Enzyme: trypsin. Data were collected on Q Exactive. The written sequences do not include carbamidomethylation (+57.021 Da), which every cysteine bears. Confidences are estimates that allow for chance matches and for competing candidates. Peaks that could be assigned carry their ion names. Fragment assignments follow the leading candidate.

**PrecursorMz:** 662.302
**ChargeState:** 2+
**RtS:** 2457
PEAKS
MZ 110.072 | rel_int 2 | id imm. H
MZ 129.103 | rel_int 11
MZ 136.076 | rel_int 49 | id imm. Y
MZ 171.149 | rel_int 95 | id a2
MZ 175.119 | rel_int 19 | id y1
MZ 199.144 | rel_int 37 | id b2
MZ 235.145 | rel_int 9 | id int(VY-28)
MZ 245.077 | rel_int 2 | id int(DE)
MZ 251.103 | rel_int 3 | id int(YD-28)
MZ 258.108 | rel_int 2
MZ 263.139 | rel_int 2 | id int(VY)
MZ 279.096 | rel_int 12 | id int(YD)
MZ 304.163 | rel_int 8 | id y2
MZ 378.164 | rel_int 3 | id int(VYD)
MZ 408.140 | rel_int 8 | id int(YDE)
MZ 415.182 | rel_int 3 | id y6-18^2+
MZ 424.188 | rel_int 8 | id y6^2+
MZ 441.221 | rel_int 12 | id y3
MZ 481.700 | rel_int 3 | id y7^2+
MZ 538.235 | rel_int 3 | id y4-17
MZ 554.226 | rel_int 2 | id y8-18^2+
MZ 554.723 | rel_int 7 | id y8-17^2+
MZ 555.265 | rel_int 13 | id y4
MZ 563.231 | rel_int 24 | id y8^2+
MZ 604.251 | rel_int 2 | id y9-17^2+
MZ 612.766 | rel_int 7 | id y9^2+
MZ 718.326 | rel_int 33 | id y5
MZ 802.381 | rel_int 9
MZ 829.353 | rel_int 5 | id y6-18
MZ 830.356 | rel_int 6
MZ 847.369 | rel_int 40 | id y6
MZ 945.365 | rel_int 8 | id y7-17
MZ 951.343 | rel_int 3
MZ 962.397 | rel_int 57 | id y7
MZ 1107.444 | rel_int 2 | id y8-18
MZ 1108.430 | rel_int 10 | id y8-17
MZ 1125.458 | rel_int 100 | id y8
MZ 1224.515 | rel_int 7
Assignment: VVYDEYNHER, 0.99
Modifications: none
Calculated mass: 1322.5891 Da
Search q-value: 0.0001
Observed mass: 1322.589 Da
Order taken from the database: none